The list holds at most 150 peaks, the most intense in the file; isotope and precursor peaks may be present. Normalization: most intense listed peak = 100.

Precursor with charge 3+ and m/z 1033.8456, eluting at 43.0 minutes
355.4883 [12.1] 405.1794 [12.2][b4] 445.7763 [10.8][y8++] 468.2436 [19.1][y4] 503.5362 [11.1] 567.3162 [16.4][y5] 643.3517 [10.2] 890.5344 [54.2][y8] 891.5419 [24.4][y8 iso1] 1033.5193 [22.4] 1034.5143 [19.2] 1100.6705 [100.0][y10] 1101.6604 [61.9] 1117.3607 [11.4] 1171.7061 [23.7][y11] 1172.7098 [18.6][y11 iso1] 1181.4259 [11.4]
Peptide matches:
  GFAEQFMYEYSINYGQAPLPLLVGYTK (tentative, 60%)

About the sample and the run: Proteins were subjected to digestion with trypsin. Mass spectrometer: Orbitrap Exploris 240. Fragmentation method: HCD.